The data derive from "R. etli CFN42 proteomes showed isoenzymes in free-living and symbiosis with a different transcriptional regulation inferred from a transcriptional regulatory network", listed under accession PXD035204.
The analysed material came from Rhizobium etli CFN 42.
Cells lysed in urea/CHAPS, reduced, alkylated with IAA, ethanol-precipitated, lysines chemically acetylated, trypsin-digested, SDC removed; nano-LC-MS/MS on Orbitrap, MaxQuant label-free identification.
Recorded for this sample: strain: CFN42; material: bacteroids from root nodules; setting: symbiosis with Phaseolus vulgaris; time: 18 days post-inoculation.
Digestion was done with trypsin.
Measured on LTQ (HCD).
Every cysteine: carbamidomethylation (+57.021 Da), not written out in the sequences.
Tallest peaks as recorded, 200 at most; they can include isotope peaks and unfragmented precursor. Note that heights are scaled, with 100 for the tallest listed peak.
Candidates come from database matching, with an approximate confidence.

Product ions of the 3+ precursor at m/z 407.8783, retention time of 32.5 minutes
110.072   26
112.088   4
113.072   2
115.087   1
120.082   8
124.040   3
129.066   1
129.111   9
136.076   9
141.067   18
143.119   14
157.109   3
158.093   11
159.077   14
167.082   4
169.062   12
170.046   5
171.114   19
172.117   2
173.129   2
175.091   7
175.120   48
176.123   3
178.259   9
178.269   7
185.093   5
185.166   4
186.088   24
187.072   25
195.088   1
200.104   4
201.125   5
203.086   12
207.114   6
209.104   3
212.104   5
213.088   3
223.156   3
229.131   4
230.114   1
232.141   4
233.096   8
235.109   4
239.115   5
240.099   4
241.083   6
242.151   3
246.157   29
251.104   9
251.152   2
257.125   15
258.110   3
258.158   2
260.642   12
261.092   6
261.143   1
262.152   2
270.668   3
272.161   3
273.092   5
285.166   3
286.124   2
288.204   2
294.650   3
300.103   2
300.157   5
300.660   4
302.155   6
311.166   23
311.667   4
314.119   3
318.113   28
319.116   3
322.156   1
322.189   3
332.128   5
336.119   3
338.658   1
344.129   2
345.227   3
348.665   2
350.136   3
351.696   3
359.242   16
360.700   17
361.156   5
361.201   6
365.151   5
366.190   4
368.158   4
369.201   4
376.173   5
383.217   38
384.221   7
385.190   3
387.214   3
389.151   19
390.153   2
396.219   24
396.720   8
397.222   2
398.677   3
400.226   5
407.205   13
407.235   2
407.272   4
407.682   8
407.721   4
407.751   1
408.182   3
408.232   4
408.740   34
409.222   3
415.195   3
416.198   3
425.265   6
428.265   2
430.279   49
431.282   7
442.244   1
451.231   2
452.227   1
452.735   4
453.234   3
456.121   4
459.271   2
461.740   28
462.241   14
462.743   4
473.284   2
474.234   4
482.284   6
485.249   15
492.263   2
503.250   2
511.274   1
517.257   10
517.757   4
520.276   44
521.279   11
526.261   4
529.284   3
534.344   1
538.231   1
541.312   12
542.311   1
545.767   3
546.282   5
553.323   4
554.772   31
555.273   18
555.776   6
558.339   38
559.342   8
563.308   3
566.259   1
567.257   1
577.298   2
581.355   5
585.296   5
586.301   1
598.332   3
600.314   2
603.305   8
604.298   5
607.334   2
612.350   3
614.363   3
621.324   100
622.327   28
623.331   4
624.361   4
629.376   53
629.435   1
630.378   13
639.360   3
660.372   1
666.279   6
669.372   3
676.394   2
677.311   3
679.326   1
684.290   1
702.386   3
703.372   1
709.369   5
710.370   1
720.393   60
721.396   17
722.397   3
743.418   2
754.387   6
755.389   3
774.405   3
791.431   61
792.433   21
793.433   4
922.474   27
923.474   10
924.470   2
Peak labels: y1 +R (175.12) | y2 +A (246.16) | y3 +H (383.22) | y4 +H (520.28) | y4++ (260.64) | y5 +T (621.32) | y5++ (311.17) | y6 +V (720.39) | y6++ (360.70) | y7 +A (791.43) | y7++ (396.22) | y8 +M (922.47) | y8++ (461.74) | y9++ +E (526.26) | y10++ +G (554.77) | b2 +IG (171.11) | b3 +E (300.16) | y1-H2O (157.11) | y1-NH3 (158.09) | y2-NH3 (229.13) | y3-NH3 (366.19) | y4-NH3 (503.25) | y5-NH3 (604.30) | y6-H2O (702.39) | y6-NH3 (703.37) | y6-H2O++ (351.70) | y7-NH3 (774.41) | y7-H2O++ (387.21) | y8-H2O++ (452.74) | y9-H2O++ (517.26) | y10-H2O++ (545.77) | a2 (143.12) | a3 (272.16) | GE-CO internal (159.08) | GE-H2O internal (169.06) | VT-CO internal (173.13) | MA-CO internal (175.09) | GE internal (187.07) | VT internal (201.13) | MA internal (203.09) | HA internal (209.10) | EM-CO internal (233.10) | TH internal (239.12) | EM internal (261.09) | GEM-H2O internal (300.10) | MAV internal (302.16) | EMA-H2O internal (314.12) | GEM internal (318.11) | EMA internal (332.13) | THH internal (376.17) | GEMA internal (389.15) | AVTH internal (409.22) | H immonium (110.07) | R-NH3 immonium (112.09) | b2 isotope (172.12) | y1 isotope (176.12) | y4++ isotope (261.14) | y5++ isotope (311.67) | GEM internal isotope (319.12) | y6++ isotope (361.20) | y3 isotope (384.22) | GEMA internal isotope (390.15) | y7++ isotope (396.72) | y7++ 2nd isotope (397.22) | y8-H2O++ isotope (453.23) | y8++ isotope (462.24) | y8++ 2nd isotope (462.74) | y9-H2O++ isotope (517.76) | y4 isotope (521.28) | y10++ isotope (555.27) | y10++ 2nd isotope (555.78) | y5 isotope (622.33) | y5 2nd isotope (623.33) | y6 isotope (721.40) | y6 2nd isotope (722.40) | y7 isotope (792.43) | y7 2nd isotope (793.43) | y8 isotope (923.47) | y8 2nd isotope (924.47)
Putative IDs:
- IGEMAVTHHAR 0.99
Elemental formula: C51H84N18O15S | Matched intensity: 60% | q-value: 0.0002 | Organism: Rhizobium etli | Order not fixed by the main ion series: none